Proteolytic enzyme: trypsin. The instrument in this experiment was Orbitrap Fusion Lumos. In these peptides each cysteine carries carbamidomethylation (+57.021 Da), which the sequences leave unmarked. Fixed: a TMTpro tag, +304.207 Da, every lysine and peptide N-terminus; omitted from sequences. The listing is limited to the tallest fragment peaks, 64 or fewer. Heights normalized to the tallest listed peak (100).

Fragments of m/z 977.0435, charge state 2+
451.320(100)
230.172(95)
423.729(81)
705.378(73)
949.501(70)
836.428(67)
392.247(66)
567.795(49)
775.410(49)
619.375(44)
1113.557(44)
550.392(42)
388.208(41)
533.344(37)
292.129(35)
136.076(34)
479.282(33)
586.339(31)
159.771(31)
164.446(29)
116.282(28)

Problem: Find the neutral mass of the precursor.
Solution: Multiplying (m/z − 1.00728) by 2 gives a neutral mass of 1952.072 Da.

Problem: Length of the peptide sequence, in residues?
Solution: Its length is 11 residues.

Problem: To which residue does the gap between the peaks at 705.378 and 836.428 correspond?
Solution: Here the gap is 131.050, a match for methionine (M) with its residue mass of 131.040.

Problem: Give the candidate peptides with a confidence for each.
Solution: {"SSPEMLYQYVK": "99%"}

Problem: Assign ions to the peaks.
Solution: 451.320 is y1; 705.378 is b4; 949.501 is b6; 836.428 is b5; 392.247 is b1; 550.392 is y2; 292.129 is internal YQ; 136.076 is imm Y; 479.282 is b2

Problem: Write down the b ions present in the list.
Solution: b1, b2, b4, b5 and b6.

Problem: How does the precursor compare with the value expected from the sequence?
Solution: Theoretical m/z = 977.0360, thus error = +7.7 ppm.

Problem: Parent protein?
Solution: RNA polymerase II-associated protein 3 (Rpap3, Q9D706), residues 556 to 566.

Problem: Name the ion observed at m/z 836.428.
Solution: The peak at m/z 836.428 is b5: the first 5 residues (SSPEM), charge 1+.